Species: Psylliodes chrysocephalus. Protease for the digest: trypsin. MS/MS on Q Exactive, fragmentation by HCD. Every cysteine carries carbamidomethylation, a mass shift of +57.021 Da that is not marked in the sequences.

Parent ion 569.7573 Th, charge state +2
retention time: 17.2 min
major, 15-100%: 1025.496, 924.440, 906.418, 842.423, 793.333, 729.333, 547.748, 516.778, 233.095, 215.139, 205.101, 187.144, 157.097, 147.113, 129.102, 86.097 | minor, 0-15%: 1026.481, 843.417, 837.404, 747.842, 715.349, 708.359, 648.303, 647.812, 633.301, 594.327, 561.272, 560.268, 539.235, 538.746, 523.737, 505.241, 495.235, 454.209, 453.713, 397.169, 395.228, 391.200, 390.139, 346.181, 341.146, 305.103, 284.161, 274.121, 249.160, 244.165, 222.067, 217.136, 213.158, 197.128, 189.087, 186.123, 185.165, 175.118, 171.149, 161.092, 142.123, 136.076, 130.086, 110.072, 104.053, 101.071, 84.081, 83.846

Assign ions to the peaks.
84.08,immonium K-NH3
86.10,immonium L/I
101.07,immonium Q
104.05,immonium M
129.10,y1-H2O
130.09,y1-NH3
147.11,y1
205.10,a2
233.10,b2
244.17,y2
274.12,int. IC
346.18,b3
391.20,y3
397.17,y6²⁺
453.71,y7²⁺
505.24,y4
633.30,y5
729.33,y6-CH4SO
793.33,y6
842.42,y7-CH4SO
906.42,y7

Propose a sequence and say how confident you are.
  TMICQNM[Oxidation]PK, secure, 99%
Looks chimeric with: ITSENAQTFK/2 at m/z 569.79, with b2 215.14, y3 395.23, y5 594.33, y7 837.40, y8 924.44, y9 1025.50